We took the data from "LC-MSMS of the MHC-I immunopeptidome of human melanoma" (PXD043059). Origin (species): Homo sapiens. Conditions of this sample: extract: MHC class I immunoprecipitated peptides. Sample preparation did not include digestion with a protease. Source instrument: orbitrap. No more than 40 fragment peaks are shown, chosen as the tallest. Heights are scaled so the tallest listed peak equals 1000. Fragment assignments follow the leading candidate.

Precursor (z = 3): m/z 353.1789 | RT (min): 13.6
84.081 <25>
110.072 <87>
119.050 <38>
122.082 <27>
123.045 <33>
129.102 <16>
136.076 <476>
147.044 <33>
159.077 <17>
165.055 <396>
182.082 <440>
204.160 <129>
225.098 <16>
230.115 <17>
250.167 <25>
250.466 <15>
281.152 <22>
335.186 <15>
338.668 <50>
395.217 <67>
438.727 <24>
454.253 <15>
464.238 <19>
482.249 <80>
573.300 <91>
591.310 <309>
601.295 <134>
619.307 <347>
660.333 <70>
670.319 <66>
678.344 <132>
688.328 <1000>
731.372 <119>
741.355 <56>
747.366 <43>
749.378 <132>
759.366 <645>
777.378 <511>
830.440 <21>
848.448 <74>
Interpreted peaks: 182.082 y1 +Y, 281.152 y2 +V, 395.217 b3 +RTH, 482.249 b4 +S, 619.307 b5 +H, 777.378 b7 +SA, 438.727 b8^2+ +V, 464.238 b4-H2O, 601.295 b5-H2O, 688.328 b6-H2O, 759.366 b7-H2O, 454.253 a4, 591.310 a5, 749.378 a7, 159.077 int SA, 225.098 int HS, 110.072 immonium H, 136.076 immonium Y
Likeliest peptide: RTHSHSAVY
Certainty: confident
Modified residues: none; Precursor error: +4.5 ppm; Share of listed intensity explained: 74%; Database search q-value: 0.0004; Protein match: Serine palmitoyltransferase 2 (SPTLC2, O15270); Position in protein: 399-407; Protein's organism: Homo sapiens; Measured neutral mass: 1056.515 Da; Stretches of unproven order: R1-H3, S6-A7